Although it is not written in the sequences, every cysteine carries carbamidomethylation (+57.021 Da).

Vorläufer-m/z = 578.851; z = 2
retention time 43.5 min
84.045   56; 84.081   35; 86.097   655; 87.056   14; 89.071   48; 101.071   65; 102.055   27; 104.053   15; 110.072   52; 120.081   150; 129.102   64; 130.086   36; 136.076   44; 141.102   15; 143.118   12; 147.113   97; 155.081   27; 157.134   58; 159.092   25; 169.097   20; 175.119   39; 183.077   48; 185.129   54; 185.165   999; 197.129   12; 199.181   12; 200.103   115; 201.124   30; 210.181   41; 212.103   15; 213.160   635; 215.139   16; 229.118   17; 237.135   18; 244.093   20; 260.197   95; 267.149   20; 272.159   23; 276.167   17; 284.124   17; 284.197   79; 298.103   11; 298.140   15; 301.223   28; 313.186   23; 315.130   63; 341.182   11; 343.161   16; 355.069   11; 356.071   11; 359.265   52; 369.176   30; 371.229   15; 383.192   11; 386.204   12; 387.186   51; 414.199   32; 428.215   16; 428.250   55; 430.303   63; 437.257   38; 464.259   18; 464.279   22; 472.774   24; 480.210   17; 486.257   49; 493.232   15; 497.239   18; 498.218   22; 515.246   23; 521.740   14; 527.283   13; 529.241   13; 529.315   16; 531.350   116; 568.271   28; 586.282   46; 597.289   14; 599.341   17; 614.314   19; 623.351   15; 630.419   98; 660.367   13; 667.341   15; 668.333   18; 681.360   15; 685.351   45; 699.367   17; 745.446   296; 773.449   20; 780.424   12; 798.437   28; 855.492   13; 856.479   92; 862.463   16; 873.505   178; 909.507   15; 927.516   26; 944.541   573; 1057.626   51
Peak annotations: imm(Q-NH3) = 84.045 | imm(K-NH3) = 84.081 | imm(L/I) = 86.097 | imm(Q) = 101.071 | y1-H2O = 129.102 | y1-NH3 = 130.086 | y1 = 147.113 | LA-CO internal = 157.134 | LA internal = 185.129 | a2 = 185.165 | AQ internal = 200.103 | VT internal = 201.124 | b2 = 213.160 | QD internal = 244.093 | y2 = 260.197 | VTA internal = 272.159 | b3 = 284.197 | LAQ internal = 313.186 | AQD internal = 315.130 | QDV internal = 343.161 | y3 = 359.265 | VTAV internal = 371.229 | DVTA internal = 387.186 | AQDV internal = 414.199 | LAQD internal = 428.215 | y8-H2O++ = 428.250 | y4 = 430.303 | y8++ = 437.257 | y9-NH3++ = 464.259 | y9++ = 472.774 | b5 = 527.283 | y10++ = 529.315 | y5 = 531.350 | y6 = 630.419 | y7 = 745.446 | b8-H2O = 780.424 | b8 = 798.437 | y8-H2O = 855.492 | y8-NH3 = 856.479 | y8 = 873.505 | y9-NH3 = 927.516 | y9 = 944.541 | y10 = 1057.626
Rank 1: VLAQDVTAVLK
Estimated probability: 0.99
Formula: C52H93N13O16
Intensity explained: 79%
From protein: Phosphoribosylformylglycinamidine cyclo-ligase (purM, Q0K769)
Location: 264-274
Residues the ladder does not order: none

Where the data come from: Species of origin: Cupriavidus necator H16. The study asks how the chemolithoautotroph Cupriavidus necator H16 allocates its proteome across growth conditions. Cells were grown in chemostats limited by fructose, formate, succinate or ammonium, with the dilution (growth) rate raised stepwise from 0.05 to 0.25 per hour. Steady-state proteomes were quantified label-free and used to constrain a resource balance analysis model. Sample conditions: strain: H16 (DSM 428); genome: GCA_000009285.2; material: whole cells; setting: chemostat steady state; medium: minimal medium, ammonium limitation (fructose carbon source); dilution rate: 0.20 per hour. Protease used: trypsin. Spectra were acquired by HCD fragmentation; the instrument was Q Exactive HF.